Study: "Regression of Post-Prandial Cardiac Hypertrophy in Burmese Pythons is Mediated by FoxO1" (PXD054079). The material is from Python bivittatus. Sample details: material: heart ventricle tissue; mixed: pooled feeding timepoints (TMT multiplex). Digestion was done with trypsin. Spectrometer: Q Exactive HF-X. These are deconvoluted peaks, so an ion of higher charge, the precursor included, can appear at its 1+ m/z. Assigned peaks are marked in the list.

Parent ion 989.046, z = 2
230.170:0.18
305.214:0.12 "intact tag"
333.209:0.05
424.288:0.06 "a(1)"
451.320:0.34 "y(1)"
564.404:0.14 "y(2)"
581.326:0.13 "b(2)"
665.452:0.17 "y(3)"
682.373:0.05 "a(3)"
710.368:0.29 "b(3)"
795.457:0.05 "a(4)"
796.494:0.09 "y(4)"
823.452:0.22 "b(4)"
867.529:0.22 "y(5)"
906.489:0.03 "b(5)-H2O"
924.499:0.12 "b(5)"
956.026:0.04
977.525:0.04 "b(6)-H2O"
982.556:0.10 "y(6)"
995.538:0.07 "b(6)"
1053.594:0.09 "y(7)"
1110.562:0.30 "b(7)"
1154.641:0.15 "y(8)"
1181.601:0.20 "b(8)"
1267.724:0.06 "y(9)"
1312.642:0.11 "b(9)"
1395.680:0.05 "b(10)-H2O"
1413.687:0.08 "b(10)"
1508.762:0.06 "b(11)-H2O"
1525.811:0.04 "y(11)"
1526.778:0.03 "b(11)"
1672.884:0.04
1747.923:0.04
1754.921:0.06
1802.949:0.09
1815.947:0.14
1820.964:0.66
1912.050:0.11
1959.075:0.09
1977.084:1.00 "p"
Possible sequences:
* [TMTpro]-FEEITADAMTLK[TMTpro] (confident, 99%)
Mods: a TMTpro tag on the N-terminus and a TMTpro tag on K12; Formula: C76[13C]14H147N15[15N]4O27S; Theoretical neutral mass: 1976.0786 Da; Share of listed intensity explained: 75%; Backbone bonds with an ion: 11 of 11; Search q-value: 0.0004; From protein: Titin (TTN, A0A9F5I8Y1); Location: 19379-19390; Species: Python bivittatus; Stretches of unproven order: none